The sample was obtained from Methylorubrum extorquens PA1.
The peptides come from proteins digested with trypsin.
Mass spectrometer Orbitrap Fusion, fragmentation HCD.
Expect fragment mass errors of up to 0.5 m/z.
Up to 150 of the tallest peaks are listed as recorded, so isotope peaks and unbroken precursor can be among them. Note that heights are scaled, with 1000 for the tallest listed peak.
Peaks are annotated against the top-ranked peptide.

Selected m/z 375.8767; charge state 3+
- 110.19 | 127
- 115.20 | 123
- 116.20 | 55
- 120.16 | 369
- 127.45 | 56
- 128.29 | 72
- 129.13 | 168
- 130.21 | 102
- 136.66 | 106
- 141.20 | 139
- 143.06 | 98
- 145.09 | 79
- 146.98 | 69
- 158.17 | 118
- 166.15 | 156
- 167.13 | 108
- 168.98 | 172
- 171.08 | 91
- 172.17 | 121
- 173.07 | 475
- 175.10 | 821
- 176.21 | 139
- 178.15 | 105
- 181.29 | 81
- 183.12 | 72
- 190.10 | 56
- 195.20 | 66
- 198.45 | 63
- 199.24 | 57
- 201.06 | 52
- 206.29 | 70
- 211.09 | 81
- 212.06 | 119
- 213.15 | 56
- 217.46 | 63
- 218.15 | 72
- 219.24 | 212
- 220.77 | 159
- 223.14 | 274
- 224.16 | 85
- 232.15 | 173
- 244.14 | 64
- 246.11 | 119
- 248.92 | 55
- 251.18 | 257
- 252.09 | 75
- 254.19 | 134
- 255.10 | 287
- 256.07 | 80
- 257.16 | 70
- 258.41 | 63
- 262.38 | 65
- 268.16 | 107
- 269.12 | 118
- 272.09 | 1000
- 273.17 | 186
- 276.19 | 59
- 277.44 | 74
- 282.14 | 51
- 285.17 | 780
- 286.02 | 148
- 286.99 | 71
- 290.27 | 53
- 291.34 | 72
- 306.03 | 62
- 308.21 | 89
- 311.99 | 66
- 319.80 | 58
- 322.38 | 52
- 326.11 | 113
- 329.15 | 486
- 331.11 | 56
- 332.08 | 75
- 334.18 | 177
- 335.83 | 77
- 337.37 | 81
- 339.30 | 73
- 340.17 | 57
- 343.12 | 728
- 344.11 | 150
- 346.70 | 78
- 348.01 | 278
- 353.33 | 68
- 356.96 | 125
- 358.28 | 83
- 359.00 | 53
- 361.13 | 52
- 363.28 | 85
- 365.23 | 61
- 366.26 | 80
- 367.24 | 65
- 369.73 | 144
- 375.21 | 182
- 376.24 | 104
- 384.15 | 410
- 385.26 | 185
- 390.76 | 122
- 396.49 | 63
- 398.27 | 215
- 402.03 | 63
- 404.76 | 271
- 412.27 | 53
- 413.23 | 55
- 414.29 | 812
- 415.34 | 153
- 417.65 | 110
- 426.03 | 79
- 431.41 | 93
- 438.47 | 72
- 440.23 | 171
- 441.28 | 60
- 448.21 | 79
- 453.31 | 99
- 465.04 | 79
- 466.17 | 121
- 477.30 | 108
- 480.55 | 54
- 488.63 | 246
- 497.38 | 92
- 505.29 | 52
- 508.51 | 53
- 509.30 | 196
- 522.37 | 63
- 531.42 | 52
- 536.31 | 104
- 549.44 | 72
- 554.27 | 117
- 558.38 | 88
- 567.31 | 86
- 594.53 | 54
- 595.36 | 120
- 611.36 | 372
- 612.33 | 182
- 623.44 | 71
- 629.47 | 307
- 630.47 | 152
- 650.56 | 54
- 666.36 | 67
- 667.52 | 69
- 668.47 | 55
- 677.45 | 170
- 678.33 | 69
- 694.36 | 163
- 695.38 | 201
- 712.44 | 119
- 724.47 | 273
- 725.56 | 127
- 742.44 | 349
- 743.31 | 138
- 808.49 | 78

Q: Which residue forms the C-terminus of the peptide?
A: R (arginine).

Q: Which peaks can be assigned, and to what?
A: immonium H 110.19; immonium F 120.16; y1 175.10; y2 272.09; y3 343.12; b7++ 356.96; b3 384.15; y4 414.29; y4 isotope 415.34; y9++ 440.23; b4 497.38; b5 554.27; b6 611.36; b6 isotope 612.33; y7 629.47; y7 isotope 630.47; b7 712.44; y8 742.44; y8 isotope 743.31

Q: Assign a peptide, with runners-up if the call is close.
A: {"VFHLGGTAAPR": "confident, 99%"}

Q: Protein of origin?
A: tRNA pseudouridine synthase B (truB, A0A2N9AQS3), residues 347 to 357.